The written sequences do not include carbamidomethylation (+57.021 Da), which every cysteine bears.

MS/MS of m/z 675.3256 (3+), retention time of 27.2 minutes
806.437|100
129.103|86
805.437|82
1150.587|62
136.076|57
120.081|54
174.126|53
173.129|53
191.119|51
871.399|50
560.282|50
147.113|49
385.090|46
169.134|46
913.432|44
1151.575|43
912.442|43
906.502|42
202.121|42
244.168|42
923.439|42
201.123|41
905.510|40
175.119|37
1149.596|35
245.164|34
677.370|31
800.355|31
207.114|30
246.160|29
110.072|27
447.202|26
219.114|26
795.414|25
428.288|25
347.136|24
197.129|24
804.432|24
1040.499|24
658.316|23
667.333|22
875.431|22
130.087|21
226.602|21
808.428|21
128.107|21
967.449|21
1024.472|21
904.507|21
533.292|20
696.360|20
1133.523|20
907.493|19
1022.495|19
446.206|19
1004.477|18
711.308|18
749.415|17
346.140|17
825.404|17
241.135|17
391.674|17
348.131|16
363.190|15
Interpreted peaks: 147.113 -> y1 +K | 363.190 -> y3 +SE | 533.292 -> y5 +GL | 696.360 -> y6 +Y | 825.404 -> y7 +E | 912.442 -> y8 +S | 1040.499 -> y9 +Q | 800.355 -> b9 | 871.399 -> b10 +A | 129.103 -> y1-H2O | 130.087 -> y1-NH3 | 1022.495 -> y9-H2O | 226.602 -> b5-H2O²⁺ | 711.308 -> b8-H2O | 391.674 -> b9-H2O²⁺ | 110.072 -> imm. H | 136.076 -> imm. Y
Putative peptide: ASSHSSATAALQSEYGLSEK
Confidence in the match: 90%
PTMs: none | Theoretical neutral mass: 2022.9494 Da | Mass error: +2.7 ppm | Share of listed intensity explained: 25% | Order taken from the database: A1-A9, G16-L17, S18-E19

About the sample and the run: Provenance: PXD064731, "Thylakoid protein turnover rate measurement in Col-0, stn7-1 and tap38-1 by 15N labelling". The material is from Arabidopsis thaliana. Sample details: strain: Col-0; genotype: wild type; treatment: 15N metabolic labelling. Protease for the digest: trypsin. Tandem mass spectra were obtained on Orbitrap Exploris 240 by means of HCD fragmentation.